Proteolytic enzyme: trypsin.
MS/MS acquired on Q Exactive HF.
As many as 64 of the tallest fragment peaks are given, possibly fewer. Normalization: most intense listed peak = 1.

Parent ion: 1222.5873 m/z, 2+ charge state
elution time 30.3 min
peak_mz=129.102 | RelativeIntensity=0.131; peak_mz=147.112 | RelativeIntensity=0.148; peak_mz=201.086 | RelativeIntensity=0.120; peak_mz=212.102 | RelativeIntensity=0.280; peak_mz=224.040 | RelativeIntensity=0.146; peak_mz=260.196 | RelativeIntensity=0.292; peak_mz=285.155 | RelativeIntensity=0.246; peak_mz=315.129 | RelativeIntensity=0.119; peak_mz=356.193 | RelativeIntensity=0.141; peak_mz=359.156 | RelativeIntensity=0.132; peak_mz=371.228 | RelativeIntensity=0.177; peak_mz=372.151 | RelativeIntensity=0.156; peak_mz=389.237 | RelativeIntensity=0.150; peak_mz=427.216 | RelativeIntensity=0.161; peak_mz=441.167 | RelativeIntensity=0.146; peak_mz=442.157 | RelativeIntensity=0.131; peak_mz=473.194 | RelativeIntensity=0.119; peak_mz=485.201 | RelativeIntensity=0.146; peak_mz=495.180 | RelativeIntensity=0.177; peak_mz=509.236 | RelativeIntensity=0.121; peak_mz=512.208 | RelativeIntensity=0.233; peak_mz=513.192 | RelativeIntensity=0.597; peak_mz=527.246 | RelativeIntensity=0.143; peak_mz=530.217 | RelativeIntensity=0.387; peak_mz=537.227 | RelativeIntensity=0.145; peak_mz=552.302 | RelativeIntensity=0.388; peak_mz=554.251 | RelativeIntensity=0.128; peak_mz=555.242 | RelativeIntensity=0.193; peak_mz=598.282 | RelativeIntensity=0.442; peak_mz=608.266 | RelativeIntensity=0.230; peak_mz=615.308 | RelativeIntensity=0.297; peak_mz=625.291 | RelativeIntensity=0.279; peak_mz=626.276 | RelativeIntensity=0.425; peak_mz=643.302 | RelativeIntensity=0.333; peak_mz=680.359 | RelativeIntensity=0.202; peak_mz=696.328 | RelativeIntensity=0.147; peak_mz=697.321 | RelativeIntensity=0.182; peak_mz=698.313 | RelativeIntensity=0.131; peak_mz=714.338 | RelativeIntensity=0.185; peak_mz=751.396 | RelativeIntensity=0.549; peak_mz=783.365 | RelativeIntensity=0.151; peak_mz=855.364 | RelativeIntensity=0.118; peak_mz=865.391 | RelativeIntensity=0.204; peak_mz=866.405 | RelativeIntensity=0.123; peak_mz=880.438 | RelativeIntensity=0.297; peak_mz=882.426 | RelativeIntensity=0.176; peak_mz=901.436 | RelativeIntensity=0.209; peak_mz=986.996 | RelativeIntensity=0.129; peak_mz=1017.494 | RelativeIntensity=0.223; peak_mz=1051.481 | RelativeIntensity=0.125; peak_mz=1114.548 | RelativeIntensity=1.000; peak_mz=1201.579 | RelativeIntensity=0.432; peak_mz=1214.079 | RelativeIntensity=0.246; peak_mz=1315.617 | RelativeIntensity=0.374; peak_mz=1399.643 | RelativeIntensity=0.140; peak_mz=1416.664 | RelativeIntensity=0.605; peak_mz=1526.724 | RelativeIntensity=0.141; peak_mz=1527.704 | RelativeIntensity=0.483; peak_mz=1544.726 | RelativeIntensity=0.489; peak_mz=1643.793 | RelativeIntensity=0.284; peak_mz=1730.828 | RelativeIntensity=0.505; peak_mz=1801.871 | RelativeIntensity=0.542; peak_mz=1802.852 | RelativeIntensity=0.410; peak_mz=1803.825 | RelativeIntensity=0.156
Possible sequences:
- ASAENGIASVQTNSPHEAQYELK	0.65
- ASAENGIASVQTNSPHEAQYEIK	0.35
I/L variants: identical fragment masses.
Observed mass: 2443.160 Da
Fragment ions (first sequence): {"1114.548": "y9", "1416.664": "y12", "513.192": "b6-17", "751.396": "y6", "1801.871": "y16", "1730.828": "y15", "1544.726": "y13", "1527.704": "y13-17", "1201.579": "y10", "626.276": "b7-17", "552.302": "y4", "530.217": "b6", "1315.617": "y11", "643.302": "b7", "615.308": "a7", "880.438": "y7", "260.196": "y2", "1643.793": "y14", "212.102": "b3-18", "625.291": "b7-18", "285.155": "NGI internal", "1214.079": "precursor-17(2+)", "512.208": "b6-18", "1017.494": "y8", "901.436": "y16(2+)", "680.359": "y5", "714.338": "b8", "371.228": "y3-18", "882.426": "b10-18", "372.151": "AENG internal", "783.365": "b9-18", "389.237": "y3", "147.112": "y1", "696.328": "b8-18", "356.193": "NGIA internal", "1526.724": "y13-18", "1399.643": "y12-17", "359.156": "b4", "129.102": "y1-18", "201.086": "AE internal", "315.129": "AEN internal", "473.194": "b5"}